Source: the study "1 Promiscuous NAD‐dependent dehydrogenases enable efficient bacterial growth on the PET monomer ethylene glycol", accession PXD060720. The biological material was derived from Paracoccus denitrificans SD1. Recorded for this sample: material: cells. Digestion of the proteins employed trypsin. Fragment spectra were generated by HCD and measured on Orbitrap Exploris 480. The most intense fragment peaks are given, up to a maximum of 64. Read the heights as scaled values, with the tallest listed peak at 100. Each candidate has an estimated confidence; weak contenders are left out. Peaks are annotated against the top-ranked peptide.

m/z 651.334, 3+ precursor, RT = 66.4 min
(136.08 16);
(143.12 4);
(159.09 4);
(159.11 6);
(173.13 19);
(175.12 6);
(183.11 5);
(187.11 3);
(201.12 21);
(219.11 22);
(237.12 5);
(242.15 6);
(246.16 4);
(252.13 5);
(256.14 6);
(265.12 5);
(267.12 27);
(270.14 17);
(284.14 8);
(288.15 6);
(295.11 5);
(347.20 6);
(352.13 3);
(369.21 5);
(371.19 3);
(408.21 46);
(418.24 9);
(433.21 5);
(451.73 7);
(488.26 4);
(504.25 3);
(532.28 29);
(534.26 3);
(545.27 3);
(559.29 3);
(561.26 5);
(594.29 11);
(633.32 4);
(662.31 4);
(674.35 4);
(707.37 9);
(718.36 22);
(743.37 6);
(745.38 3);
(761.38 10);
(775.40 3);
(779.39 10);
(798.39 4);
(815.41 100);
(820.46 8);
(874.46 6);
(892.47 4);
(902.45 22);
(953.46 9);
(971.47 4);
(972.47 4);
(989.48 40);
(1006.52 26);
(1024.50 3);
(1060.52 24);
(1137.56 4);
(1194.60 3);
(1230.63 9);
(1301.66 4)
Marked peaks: 175.12 y1 | 246.16 y2 | 347.20 y3 | 418.24 y4 | 532.28 y5 | 718.36 y6 | 815.41 y7 | 408.21 y7^2+ | 902.45 y8 | 451.73 y8^2+ | 989.48 y9 | 1060.52 y10 | 1230.63 y12 | 1301.66 y13 | 201.12 b2 | 288.15 b3 | 779.39 b8 | 892.47 b9 | 798.39 y7-17 | 971.47 y9-18 | 183.11 b2-18 | 270.14 b3-18 | 369.21 b4-18 | 633.32 b6-18 | 761.38 b8-18 | 874.46 b9-18 | 173.13 a2 | 159.11 int(SV-28) | 187.11 int(SV) | 237.12 int(TY-28) | 242.15 int(AGL) | 256.14 int(PW-28) | 265.12 int(TY) | 284.14 int(PW) | 136.08 imm Y | 159.09 imm W | 972.47 y9-18 M+1
ID: VTSVTYAGLASSPWNATAR
P(correct): 99%
Other candidates: none close
Matched intensity: 73%
Bond coverage: 15 of 18
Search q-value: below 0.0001
Source protein: O-acetylhomoserine sulfhydrolase (Pden_1933, A1B3D2)
Protein positions: 314-332
Species: Paracoccus denitrificans
Precursor neutral mass: 1950.980 Da
Order not shown by the fragments: V1-T2, V4-Y6